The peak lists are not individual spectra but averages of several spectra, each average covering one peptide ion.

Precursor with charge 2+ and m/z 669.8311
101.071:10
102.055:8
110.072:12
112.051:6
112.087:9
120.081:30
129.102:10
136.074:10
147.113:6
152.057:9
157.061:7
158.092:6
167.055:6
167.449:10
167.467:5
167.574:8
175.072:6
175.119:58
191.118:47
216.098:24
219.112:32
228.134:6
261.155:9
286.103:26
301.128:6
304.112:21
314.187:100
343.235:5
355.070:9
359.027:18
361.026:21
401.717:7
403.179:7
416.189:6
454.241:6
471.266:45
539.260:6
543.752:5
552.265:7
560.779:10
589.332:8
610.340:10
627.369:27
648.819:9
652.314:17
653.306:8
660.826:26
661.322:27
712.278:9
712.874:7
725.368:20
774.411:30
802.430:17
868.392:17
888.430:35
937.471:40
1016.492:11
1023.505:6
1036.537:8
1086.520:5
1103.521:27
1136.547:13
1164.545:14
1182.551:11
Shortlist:
  AFSQYDRPQAR 90%
Modifications: none; Formula: C58H87N19O18; Theoretical neutral mass: 1337.6476 Da; Protein match: Bifunctional aldehyde-alcohol dehydrogenase AdhE (adhE, P0A9Q7); Position in protein: 762-772; Species: Escherichia coli
Labelled peaks:
y5++: 314.187
y1+: 175.119
a2+: 191.118
y4+: 471.266
y7-NH3+: 888.430
b2+: 219.112
imm(F): 120.081
p-NH3++: 661.322
y9-NH3+: 1103.521
y5+: 627.369
p-H2O++: 660.826
internal SQ: 216.098
y6-NH3+: 725.368
b7+: 868.392
b10+: 1164.545
a10+: 1136.547
y8-NH3+: 1016.492
y5-NH3+: 610.340
imm(Y): 136.074
y9++: 560.779
imm(Q): 101.071
imm(R-NH3): 112.087
y9-NH3++: 552.265
y1-NH3+: 158.092
y4-NH3+: 454.241
b4-H2O+: 416.189

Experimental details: Biological source: Escherichia coli. The spectra were recorded with HCD fragmentation.